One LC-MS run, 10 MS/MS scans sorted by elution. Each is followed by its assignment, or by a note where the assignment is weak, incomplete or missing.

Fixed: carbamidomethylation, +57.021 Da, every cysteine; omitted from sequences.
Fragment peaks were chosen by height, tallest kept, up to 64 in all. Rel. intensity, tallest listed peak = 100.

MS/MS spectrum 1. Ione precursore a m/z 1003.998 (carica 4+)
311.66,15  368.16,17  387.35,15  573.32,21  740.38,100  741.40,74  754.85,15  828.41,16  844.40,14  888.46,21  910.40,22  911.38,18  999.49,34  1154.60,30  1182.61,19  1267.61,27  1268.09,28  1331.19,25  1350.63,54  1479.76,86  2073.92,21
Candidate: HTEPNETTPLTEPEKGPVETKSEPPESEAKPAPTEVK as its M+2 isotope [tentative, 60%]
Neutral mass: 4011.963 Da (M+2 peak)
Assigned peaks: 368.16 (b3) | 573.32 (y5) | 740.38 (y14++) | 741.40 (y7) | 844.40 (b15-NH3++) | 910.40 (b8) | 1331.19 (y25++) | 1350.63 (b12) | 1479.76 (y14)

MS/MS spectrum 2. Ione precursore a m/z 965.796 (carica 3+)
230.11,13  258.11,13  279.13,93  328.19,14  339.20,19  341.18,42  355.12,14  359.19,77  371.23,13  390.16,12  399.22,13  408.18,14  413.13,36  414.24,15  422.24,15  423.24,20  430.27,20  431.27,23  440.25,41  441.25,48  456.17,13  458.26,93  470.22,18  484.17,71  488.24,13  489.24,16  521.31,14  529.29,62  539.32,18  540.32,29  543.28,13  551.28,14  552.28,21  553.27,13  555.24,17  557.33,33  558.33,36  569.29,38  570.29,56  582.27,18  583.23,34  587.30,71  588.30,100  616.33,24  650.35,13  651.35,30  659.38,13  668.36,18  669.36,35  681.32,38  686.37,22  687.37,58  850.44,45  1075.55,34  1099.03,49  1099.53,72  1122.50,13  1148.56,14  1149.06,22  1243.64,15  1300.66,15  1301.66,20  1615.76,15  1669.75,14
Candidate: QEN[Deamidated]GAVVPLQAGDGEEGPAPQPHSPPSTK [good, 90%]
Mods: deamidation on N3 | Molecular formula: C123H191N35O46 | Theoretical neutral mass: 2894.3682 Da | Protein match: Proline-rich transmembrane protein 2 (Prrt2, E9PUL5) | Neutral mass: 2894.366 Da
Assigned peaks: 230.11 (a2) | 258.11 (b2) | 339.20 (internal PLQ) | 355.12 (b3-H2O) | 413.13 (b4-NH3) | 484.17 (b5-NH3) | 529.29 (y5) | 583.23 (b6-NH3) | 616.33 (y6) | 681.32 (b7-H2O) | 850.44 (y8) | 1075.55 (y10) | 1099.03 (y22++) | 1099.53 (y22++ isotope) | 1148.56 (y23++) | 1149.06 (y23++ isotope) | 1243.64 (y12) | 1300.66 (y13) | 1301.66 (y13 isotope) | 1615.76 (y16)

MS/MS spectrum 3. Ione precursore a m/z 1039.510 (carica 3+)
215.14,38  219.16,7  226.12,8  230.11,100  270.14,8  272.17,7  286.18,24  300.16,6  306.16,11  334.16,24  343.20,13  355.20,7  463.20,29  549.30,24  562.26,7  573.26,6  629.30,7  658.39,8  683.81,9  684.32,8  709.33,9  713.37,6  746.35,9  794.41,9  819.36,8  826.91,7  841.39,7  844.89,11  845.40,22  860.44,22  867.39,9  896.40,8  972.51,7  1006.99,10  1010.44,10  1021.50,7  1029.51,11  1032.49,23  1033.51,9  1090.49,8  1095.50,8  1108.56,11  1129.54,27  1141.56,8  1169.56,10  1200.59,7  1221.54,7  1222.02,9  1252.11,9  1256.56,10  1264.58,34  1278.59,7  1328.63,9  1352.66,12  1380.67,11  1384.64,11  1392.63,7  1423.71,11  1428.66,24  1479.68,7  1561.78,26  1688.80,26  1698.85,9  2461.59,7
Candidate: TLAAGSINMAEVMQ[Deamidated]HPSEGGQVLSLCSSIK [fair, 70%] / TLAAGSIN[Deamidated]MAEVMQHPSEGGQVLSLCSSIK [speculative, 5%]
Positional isomers that this scan does not fully resolve.
Neutral mass: 3115.508 Da
Assigned peaks, assuming the first: 215.14 (b2) | 286.18 (b3) | 794.41 (y7) | 826.91 (b16++) | 1029.51 (y19++) | 1033.51 (precursor-H2O+++) | 1129.54 (y21++) | 1141.56 (b12-NH3) | 1252.11 (y23++) | 1380.67 (y26++) | 1561.78 (y15) | 1698.85 (y16)

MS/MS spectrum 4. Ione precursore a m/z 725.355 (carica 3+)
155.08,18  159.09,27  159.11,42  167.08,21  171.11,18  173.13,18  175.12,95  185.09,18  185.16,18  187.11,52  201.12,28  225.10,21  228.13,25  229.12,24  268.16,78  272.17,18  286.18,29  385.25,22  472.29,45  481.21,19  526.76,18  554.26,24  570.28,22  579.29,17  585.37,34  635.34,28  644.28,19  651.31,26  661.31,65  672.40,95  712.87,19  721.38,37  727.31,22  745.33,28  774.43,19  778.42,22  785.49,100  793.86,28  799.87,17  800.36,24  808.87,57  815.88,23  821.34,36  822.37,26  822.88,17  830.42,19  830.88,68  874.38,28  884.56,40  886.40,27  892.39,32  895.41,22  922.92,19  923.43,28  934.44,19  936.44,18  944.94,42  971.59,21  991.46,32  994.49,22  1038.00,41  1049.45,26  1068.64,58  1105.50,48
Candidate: VSVVEPGNFIAATSLYSPER and a potassium ion in place of a proton (+37.956 Da), position not fixed by the fragments [speculative, 30%]
Neutral mass: 2173.043 Da
Assigned peaks: 159.11 (a2) | 175.12 (y1) | 187.11 (b2) | 268.16 (b3-H2O) | 286.18 (b3) | 651.31 (y5) | 886.40 (y16-H2O++) | 895.41 (y16++) | 936.44 (y17-NH3++) | 944.94 (y17++) | 994.49 (y18++) | 1038.00 (y19++)

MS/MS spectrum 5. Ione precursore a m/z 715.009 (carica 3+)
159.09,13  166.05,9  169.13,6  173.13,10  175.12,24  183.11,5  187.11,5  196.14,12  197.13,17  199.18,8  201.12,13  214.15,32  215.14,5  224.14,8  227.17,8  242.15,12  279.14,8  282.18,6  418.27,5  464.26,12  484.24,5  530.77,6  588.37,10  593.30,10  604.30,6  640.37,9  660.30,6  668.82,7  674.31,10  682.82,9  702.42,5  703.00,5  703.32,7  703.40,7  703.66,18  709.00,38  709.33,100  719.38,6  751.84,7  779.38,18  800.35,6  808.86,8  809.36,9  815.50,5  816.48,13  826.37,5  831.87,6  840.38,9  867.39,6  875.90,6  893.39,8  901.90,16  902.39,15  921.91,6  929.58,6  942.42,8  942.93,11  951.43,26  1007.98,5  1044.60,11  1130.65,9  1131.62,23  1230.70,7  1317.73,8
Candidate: QIVWNGPVGVFEWEAFAR and a calcium ion in place of two protons (+37.947 Da), position not fixed by the fragments [good, 90%]
Protein match: Phosphoglycerate kinase 1 (Pgk1, P09411) | Neutral mass: 2142.005 Da
Assigned peaks: 159.09 (imm W) | 169.13 (internal PV-CO) | 175.12 (y1) | 197.13 (internal PV) | 214.15 (a2) | 224.14 (b2-H2O) | 242.15 (b2) | 464.26 (y4) | 593.30 (y5) | 709.00 (precursor-H2O+++) | 709.33 (precursor-NH3+++) | 751.84 (y13++) | 779.38 (y6) | 800.35 (y14-NH3++) | 808.86 (y14++) | 809.36 (y14++ isotope) | 893.39 (y15-NH3++) | 901.90 (y15++) | 942.42 (y16-H2O++) | 942.93 (y16-NH3++) | 951.43 (y16++) | 1007.98 (y17++)

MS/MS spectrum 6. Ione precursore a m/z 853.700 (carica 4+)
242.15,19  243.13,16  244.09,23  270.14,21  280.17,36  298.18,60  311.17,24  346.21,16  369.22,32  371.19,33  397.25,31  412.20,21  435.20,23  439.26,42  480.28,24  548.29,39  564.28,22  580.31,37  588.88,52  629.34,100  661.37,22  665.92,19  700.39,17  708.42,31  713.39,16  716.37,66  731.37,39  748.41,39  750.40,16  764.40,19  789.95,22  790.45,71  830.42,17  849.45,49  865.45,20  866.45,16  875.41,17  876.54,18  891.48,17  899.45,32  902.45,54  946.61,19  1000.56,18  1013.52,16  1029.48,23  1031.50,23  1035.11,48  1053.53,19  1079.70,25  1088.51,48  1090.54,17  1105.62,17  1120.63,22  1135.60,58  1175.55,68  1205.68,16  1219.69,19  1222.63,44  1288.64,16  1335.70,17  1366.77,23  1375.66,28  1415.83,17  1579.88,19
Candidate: ITTVPLPTAPNVPIIDYEVSISGEWSPWQAK as its M+3 isotope [fair, 65%] / ITTVPLPTAPN[Deamidated]VPIIDYEVSISGEWSPWQAK as its M+2 isotope [speculative, 25%]
A deamidated peptide is hard to tell from a heavier isotope of the unmodified one.
Protein match: Cytoplasmic dynein 1 heavy chain 1 (Dync1h1, Q9JHU4) | Neutral mass: 3410.771 Da (M+3 peak)
Assigned peaks, assuming the first: 270.14 (internal PTA) | 298.18 (b3-H2O) | 311.17 (internal PNV) | 346.21 (y3) | 397.25 (b4-H2O) | 412.20 (internal PWQ) | 439.26 (internal PIID) | 480.28 (internal PLPTA) | 580.31 (internal PTAPNV) | 629.34 (y5) | 716.37 (y6) | 731.37 (internal PIIDYE) | 875.41 (y15-NH3++) | 902.45 (y7) | 1031.50 (y8) | 1088.51 (y9) | 1105.62 (b11) | 1175.55 (y10) | 1288.64 (y11) | 1375.66 (y12)

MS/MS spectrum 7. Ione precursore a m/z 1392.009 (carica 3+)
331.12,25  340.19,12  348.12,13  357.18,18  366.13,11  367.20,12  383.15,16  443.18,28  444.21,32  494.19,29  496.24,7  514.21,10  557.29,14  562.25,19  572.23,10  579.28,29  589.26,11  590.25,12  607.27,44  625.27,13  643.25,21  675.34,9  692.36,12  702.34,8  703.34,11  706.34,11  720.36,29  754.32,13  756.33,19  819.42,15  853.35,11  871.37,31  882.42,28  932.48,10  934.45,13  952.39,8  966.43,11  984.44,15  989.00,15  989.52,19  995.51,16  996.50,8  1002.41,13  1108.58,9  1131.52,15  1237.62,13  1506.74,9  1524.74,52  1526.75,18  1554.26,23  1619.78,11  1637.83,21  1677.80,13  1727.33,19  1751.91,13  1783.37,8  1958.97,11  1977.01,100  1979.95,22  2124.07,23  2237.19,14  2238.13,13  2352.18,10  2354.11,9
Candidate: YSDQLIVDMPTEDAELDLFPELIGTEEIIKEEEYGK as its M+2 isotope [firm, 99%]
Mods: none | Molecular formula: C186H287N39O67S | Theoretical neutral mass: 4170.9970 Da | Protein match: Receptor-type tyrosine-protein phosphatase zeta (Ptprz1, B9EKR1) | Neutral mass: 4173.005 Da (M+2 peak)
Assigned peaks: 331.12 (internal SDQ) | 340.19 (internal PEL) | 348.12 (b3-H2O) | 357.18 (internal DQL) | 366.13 (b3) | 367.20 (y3) | 443.18 (internal PTED) | 444.21 (internal SDQL) | 494.19 (b4) | 496.24 (y4) | 514.21 (internal PTEDA) | 579.28 (a5) | 589.26 (b5-H2O) | 590.25 (b5-NH3) | 607.27 (b5) | 625.27 (y5) | 692.36 (a6) | 702.34 (b6-H2O) | 703.34 (b6-H2O isotope) | 720.36 (b6) | 754.32 (y6) | 819.42 (b7) | 882.42 (y7) | 934.45 (b8) | 989.00 (y17++) | 995.51 (y8) | 1108.58 (y9) | 1237.62 (y10) | 1506.74 (y13-H2O) | 1524.74 (y13) | 1554.26 (y27++) | 1619.78 (y28++) | 1637.83 (y14) | 1783.37 (y31++) | 1958.97 (y17-H2O) | 1977.01 (y17) | 2124.07 (y18) | 2352.18 (y20)

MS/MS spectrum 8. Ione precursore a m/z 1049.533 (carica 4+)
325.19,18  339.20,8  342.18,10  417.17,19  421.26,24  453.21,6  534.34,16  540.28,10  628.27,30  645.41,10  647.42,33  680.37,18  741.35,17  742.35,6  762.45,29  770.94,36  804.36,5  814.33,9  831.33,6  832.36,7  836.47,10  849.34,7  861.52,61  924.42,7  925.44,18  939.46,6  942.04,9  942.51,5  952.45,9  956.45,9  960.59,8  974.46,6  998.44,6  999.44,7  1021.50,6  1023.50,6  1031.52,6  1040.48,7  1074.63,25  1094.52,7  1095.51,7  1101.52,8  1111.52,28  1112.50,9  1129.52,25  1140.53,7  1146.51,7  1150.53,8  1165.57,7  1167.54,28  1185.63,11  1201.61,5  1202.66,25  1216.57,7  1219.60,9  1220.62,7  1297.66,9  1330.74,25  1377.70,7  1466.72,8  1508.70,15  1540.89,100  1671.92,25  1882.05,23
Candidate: M[Oxidation]QSSIN[Deamidated]GNPSLPNPFGDPNLSQPIMPIQQNVVDILFVR as its M+1 isotope [fair, 70%] / M[Oxidation]QSSINGN[Deamidated]PSLPNPFGDPNLSQPIMPIQQNVVDILFVR as its M+1 isotope [speculative, 10%]
Protein match: Ubiquitin carboxyl-terminal hydrolase 9X (Usp9x, P70398) | Neutral mass: 4194.103 Da (M+1 peak)
Assigned peaks, assuming the first: 325.19 (internal LPN) | 339.20 (internal QPI) | 342.18 (internal PIM) | 417.17 (internal PFGD) | 421.26 (y3) | 534.34 (y4) | 540.28 (internal PNLSQ) | 628.27 (internal PNPFGD) | 647.42 (y5) | 680.37 (internal PIQQNV) | 762.45 (y6) | 770.94 (y13++) | 831.33 (b8-H2O) | 836.47 (y14++) | 849.34 (b8) | 861.52 (y7) | 960.59 (y8) | 1074.63 (y9) | 1146.51 (b11) | 1202.66 (y21-NH3++) | 1330.74 (y11) | 1540.89 (y13) | 1671.92 (y14) | 1882.05 (y16)

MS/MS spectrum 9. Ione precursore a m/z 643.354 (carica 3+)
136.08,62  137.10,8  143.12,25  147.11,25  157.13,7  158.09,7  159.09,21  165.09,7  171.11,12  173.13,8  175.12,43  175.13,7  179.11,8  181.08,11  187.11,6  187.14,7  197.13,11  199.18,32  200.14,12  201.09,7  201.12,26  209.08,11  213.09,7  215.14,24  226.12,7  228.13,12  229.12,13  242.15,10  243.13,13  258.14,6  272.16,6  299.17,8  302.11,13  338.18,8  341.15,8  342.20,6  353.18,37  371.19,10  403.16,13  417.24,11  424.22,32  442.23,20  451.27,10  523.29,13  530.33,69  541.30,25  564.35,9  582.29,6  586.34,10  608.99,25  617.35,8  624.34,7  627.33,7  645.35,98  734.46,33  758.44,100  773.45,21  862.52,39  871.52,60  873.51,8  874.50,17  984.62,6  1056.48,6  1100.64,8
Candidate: ELQAVTWDILLDIIER as its M+1 isotope [firm, 99%]
Mods: none | Molecular formula: C88H143N21O27 | Theoretical neutral mass: 1926.0462 Da | Protein match: Tuberin (Tsc2, Q61037) | Neutral mass: 1927.040 Da (M+1 peak)
Assigned peaks: 143.12 (internal AV-CO) | 158.09 (y1-NH3) | 159.09 (imm W) | 171.11 (internal AV) | 173.13 (internal VT-CO) | 175.12 (y1) | 201.12 (internal VT) | 215.14 (a2) | 229.12 (internal DI) | 242.15 (internal LQ) | 243.13 (b2) | 272.16 (internal AVT) | 299.17 (internal QAV) | 302.11 (internal WD) | 342.20 (internal DIL) | 353.18 (b3-H2O) | 371.19 (b3) | 403.16 (internal TWD) | 417.24 (y3) | 424.22 (b4-H2O) | 442.23 (b4) | 523.29 (b5-H2O) | 530.33 (y4) | 541.30 (b5) | 624.34 (b6-H2O) | 645.35 (y5) | 758.44 (y6) | 871.52 (y7)

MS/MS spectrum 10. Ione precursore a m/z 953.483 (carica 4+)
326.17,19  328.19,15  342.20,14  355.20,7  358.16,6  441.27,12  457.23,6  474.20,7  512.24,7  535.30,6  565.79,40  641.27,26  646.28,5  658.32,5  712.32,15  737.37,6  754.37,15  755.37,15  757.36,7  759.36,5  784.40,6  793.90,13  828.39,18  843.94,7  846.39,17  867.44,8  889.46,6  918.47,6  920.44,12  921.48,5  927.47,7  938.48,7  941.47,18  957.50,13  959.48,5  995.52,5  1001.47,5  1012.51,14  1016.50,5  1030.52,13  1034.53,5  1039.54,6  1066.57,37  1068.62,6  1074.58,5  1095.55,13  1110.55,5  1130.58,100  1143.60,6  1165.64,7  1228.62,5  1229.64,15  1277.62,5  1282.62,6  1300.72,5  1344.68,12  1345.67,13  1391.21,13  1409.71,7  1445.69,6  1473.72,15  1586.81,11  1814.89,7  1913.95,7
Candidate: TVTAWDTAIAPLDGEELIVEVLEDVPLTM[Oxidation]HNFVR as its M+1 isotope [good, 90%]
Mods: oxidation on M29 | Molecular formula: C171H269N41O55S | Theoretical neutral mass: 3808.9233 Da | Protein match: Serine/threonine-protein kinase A-Raf (Araf, P04627) | Neutral mass: 3809.903 Da (M+1 peak)
Assigned peaks: 326.17 (internal PLD) | 328.19 (internal VEV) | 342.20 (internal IVE) | 355.20 (b4-H2O) | 358.16 (internal LED) | 441.27 (internal IVEV) | 457.23 (internal VLED) | 474.20 (internal TAWD) | 512.24 (internal PLDGE) | 535.30 (y4) | 565.79 (y9++) | 641.27 (internal PLDGEE) | 737.37 (y12++) | 757.36 (b7-H2O) | 793.90 (y13++) | 828.39 (b8-H2O) | 846.39 (b8) | 920.44 (y7) | 927.47 (y24+++) | 941.47 (b9-H2O) | 957.50 (y16++) | 959.48 (b9) | 1012.51 (y27+++) | 1016.50 (y8-NH3) | 1030.52 (b10) | 1066.57 (y9-CH4SO) | 1130.58 (y9) | 1165.64 (y10-CH4SO) | 1229.64 (y10) | 1344.68 (y11) | 1345.67 (y11 isotope) | 1409.71 (y12-CH4SO) | 1473.72 (y12) | 1586.81 (y13) | 1814.89 (y15) | 1913.95 (y16)

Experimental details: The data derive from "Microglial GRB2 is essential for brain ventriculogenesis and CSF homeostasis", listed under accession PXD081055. Sample origin: Mus musculus. Conditions of this sample: material: whole brain; genotype: wild type (Grb2 fl/fl control). Enzyme: trypsin. MS2 spectra: HCD, acquired on Q Exactive Plus.